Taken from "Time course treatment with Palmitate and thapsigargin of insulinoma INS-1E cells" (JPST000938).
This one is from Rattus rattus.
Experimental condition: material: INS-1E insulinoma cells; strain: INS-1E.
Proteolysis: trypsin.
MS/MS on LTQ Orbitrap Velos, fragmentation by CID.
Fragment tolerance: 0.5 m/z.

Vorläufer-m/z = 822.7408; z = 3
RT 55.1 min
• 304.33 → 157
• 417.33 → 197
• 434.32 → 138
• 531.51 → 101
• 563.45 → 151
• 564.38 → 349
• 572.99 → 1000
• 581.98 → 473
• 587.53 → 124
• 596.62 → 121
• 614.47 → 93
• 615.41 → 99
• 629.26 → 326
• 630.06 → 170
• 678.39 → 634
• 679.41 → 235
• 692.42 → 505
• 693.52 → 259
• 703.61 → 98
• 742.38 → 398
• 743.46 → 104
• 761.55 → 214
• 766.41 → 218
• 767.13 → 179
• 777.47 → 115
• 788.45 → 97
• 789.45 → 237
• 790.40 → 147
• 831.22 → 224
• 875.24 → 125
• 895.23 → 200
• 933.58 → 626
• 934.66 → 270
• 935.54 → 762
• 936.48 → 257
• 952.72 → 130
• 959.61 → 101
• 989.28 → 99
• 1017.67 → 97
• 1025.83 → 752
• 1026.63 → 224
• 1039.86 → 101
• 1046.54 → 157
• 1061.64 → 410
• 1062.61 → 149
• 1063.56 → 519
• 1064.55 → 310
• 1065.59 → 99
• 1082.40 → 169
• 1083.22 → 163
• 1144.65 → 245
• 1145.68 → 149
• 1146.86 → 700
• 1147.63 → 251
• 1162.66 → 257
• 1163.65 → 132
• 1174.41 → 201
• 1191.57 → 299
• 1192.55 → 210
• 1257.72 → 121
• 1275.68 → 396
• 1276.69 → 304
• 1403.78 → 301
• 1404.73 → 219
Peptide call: (itraq8)-EEELQQTLQQEQNM(ox)LER - 0.99
PTMs: an iTRAQ 8-plex tag on the N-terminus and oxidation on M14
Chemical formula: C94[13C]7H168N29[15N]O39S
Calculated monoisotopic mass: 2465.2011 Da
Explained intensity: 76%
Neutral mass: 2465.201 Da
Residues whose order the peaks leave open: L4-Q5
Peak identities: 304.33 [y2], 417.33 [y3], 434.32 [b1], 531.51 [b6++], 563.45 [b2], 564.38 [y4], 581.98 [b7++], 587.53 [y9-H2O++], 596.62 [y9++], 678.39 [y5], 679.41 [y5 iso1], 692.42 [b3], 693.52 [b3 iso1], 703.61 [y11++], 766.41 [b10++], 777.47 [a4], 788.45 [y6-H2O], 789.45 [y6-NH3], 790.40 [y6-NH3 iso1], 831.22 [b11++], 895.23 [b12++], 933.58 [b5], 934.66 [b5 iso1], 935.54 [y7], 936.48 [y7 iso1], 952.72 [y15++], 1025.83 [b14++], 1046.54 [y8-NH3], 1061.64 [b6], 1062.61 [b6 iso1], 1063.56 [y8], 1064.55 [y8 iso1], 1082.40 [b15++], 1144.65 [b7-H2O], 1145.68 [b7-H2O iso1], 1146.86 [b16++], 1162.66 [b7], 1163.65 [b7 iso1], 1191.57 [y9], 1192.55 [y9 iso1], 1257.72 [b8-H2O], 1275.68 [b8], 1276.69 [b8 iso1], 1403.78 [b9], 1404.73 [b9 iso1]